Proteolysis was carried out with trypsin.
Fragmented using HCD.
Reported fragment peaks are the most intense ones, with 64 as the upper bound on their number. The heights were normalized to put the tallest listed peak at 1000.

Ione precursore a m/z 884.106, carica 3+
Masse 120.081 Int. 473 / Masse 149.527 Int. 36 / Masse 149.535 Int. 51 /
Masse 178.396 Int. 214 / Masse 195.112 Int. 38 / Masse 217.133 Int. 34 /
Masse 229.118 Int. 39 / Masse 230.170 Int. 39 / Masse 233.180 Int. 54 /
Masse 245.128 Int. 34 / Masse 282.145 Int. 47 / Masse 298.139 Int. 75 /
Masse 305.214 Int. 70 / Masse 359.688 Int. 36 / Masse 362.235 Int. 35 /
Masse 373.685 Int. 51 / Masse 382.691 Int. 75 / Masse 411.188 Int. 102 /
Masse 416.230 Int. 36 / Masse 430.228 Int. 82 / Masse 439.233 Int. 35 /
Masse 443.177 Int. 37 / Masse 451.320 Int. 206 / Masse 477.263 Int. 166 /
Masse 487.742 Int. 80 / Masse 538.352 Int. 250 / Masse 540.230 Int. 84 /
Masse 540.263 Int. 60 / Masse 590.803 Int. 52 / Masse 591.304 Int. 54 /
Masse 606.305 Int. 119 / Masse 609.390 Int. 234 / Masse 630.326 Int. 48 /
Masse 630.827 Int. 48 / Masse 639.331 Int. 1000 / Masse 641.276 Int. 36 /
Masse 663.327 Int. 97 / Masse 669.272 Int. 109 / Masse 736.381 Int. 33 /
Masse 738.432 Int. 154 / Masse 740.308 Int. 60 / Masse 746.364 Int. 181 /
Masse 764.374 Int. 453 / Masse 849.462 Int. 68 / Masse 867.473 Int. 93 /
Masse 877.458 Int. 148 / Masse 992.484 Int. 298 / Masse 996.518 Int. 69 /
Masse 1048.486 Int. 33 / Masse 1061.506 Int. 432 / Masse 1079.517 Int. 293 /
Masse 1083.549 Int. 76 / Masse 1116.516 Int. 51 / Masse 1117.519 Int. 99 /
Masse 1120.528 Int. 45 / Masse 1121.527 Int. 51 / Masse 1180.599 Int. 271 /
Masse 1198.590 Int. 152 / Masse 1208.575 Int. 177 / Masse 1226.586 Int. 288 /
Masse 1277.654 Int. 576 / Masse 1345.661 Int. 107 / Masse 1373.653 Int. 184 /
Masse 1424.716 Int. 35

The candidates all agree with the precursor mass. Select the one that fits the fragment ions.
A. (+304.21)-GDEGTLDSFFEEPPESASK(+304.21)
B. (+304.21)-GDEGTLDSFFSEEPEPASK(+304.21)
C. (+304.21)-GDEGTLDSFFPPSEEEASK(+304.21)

Choose C, (+304.21)-GDEGTLDSFFPPSEEEASK(+304.21). Count the b and y ions that match: 16 for A, 16 for B and 22 for C.

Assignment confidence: firm, 99%
Peak assignments: 451.320: y1 | 538.352: y2 | 609.390: y3 | 738.432: y4 | 867.473: y5 | 996.518: y6 | 1083.549: y7 | 1180.599: y8 | 590.803: y8(2+) | 1277.654: y9 | 639.331: y9(2+) | 1424.716: y10 | 362.235: b1 | 477.263: b2 | 606.305: b3 | 663.327: b4 | 764.374: b5 | 877.458: b6 | 992.484: b7 | 1079.517: b8 | 1226.586: b9 | 1373.653: b10 | 849.462: y5-H2O | 630.326: y9-H2O(2+) | 746.364: b5-H2O | 1061.506: b8-H2O | 1208.575: b9-H2O | 736.381: a5 | 1198.590: a9 | 1345.661: a10 | 195.112: int(PP) | 217.133: int(FP-CO) | 229.118: int(LD) | 245.128: int(FP) | 282.145: int(PPS) | 411.188: int(PPSE) | 443.177: int(PSEE) | 540.230: int(PPSEE) | 669.272: int(PPSEEE) | 120.081: imm(F) | 305.214: tag ion | 591.304: y8(2+)+i | 630.827: y9-H2O(2+)+i